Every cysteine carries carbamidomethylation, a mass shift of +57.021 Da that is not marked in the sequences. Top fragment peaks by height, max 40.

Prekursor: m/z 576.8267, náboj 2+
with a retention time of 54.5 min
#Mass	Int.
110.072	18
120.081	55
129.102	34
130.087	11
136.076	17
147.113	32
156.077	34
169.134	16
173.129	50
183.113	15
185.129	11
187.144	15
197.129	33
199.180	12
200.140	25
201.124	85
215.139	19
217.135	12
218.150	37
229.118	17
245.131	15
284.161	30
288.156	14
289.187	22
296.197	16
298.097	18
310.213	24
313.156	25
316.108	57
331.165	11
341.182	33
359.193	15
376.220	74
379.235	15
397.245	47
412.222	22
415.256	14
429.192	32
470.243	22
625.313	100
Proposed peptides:
* ISLTIPVICH 99%
Mods: only the fixed ones; Calculated monoisotopic mass: 1151.6373 Da; Matched intensity: 53%; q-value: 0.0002; Neutral mass: 1151.639 Da
Fragment ions: 156.077 [y1+]; 316.108 [y2+]; 429.192 [y3+]; 625.313 [y5+]; 201.124 [b2+]; 415.256 [b4+]; 298.097 [y2-H2O+]; 183.113 [b2-H2O+]; 296.197 [b3-H2O+]; 397.245 [b4-H2O+]; 173.129 [a2+]; 169.134 [int(PV-CO)]; 187.144 [int(LT-CO)]; 197.129 [int(PV)]; 215.139 [int(LT)]; 310.213 [int(IPV)]; 470.243 [int(PVIC)]; 110.072 [imm. H]

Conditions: The sample is from Saccharomyces cerevisiae. Conditions of this sample: material: affinity-purified protein complexes from cell lysate; medium: YPD rich medium; time: grown to OD600 1.0; extract: anti-FLAG or IgG bead affinity purification, on-bead trypsin digest. Protease for the digest: trypsin. The fragmentation method was HCD, and the measurements were made on Q Exactive HF.